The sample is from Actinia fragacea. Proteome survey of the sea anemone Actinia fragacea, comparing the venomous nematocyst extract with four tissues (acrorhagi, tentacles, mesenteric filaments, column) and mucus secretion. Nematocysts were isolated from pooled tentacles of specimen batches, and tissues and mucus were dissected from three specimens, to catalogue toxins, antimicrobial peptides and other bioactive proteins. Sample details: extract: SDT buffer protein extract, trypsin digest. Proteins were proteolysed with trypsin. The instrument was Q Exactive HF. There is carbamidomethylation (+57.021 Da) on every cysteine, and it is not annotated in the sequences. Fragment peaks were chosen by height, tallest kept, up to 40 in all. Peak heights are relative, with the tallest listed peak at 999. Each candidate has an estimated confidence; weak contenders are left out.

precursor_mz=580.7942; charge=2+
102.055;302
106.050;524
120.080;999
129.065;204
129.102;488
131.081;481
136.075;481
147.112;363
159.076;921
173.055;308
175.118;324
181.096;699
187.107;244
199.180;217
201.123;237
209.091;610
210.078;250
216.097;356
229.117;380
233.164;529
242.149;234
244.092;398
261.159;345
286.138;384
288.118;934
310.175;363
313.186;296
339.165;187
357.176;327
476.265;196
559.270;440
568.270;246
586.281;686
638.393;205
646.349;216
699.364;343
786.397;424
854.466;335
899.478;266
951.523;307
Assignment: SAEVAGAIIDGAS
Probability correct: 99%
Modifications: none | Mass error: +1.5 ppm | Explained intensity: 40% | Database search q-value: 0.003 | Protein match: DELTA-actitoxin-Afr1c (A0A515MEN7) | Measured neutral mass: 1159.574 Da | Termini: one end was not made by the enzyme | Stretches of unproven order: S1-A2, V4-A7, I9-A12
Peak annotations: 106.050: y1, 159.076: b2, 288.118: b3, 586.281: b7, 699.364: b8, 216.097: y3-H2O, 568.270: b7-H2O, 131.081: a2, 242.149: internal GAI, 244.092: internal DGA, 286.138: internal IDG, 313.186: internal AGAI, 357.176: internal EVAG, 102.055: E immonium